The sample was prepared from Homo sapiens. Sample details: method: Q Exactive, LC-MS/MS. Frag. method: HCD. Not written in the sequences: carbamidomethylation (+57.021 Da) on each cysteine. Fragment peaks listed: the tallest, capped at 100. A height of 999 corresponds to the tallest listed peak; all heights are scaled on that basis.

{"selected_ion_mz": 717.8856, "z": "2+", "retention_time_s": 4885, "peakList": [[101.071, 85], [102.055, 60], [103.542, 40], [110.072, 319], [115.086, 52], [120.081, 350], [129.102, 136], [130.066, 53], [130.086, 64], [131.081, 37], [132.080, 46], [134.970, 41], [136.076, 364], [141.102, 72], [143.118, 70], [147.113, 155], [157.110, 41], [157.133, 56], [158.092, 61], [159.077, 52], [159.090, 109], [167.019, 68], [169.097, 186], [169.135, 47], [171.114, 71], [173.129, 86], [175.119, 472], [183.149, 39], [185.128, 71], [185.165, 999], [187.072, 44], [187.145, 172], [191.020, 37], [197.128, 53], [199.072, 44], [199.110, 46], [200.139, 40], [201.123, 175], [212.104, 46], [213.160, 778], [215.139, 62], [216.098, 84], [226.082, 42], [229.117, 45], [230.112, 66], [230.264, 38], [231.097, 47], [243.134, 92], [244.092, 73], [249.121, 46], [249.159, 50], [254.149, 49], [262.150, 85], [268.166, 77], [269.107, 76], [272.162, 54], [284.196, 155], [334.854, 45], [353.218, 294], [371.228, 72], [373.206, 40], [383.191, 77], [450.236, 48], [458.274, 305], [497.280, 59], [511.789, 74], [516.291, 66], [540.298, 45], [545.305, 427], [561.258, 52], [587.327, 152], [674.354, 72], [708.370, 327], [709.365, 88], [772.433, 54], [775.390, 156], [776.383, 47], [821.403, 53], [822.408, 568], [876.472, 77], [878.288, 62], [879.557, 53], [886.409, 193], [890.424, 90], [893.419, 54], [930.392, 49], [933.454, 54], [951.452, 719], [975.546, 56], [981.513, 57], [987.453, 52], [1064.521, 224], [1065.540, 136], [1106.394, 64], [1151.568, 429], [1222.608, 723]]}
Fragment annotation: Imm-E 102.055, int(AS-CO) 131.081, Imm-Y 136.076, y(1)-H2O 157.110, int(IA-CO) 157.133, y(1)-NH3 158.092, int(AS) 159.077, int(PV-CO) 169.135, int(SL-CO) 173.129, y(1) 175.119, int(IA) 185.128, a(2) 185.165, int(PV) 197.128, int(SL) 201.123, b(2) 213.160, int(LE-CO) 215.139, int(EN-CO) 216.098, int(EN-H2O) 226.082, int(LE) 243.134, int(EN) 244.092, int(IAS-H2O) 254.149, y(2) 262.150, int(IAS) 272.162, b(3) 284.196, b(4)-H2O 353.218, b(4) 371.228, y(4) 458.274, y(5) 545.305, y(6) 708.370, precursor-NH3 2+ 709.365, y(7) 822.408, y(8) 951.452, y(10) 1151.568, y(11) 1222.608
Suggested sequence: VIASLENYSPVSR [near certain, 99%]
PTMs: none | Formula: C63H103N17O21 | Calculated monoisotopic mass: 1433.7514 Da | Cleavages seen: 10 of 12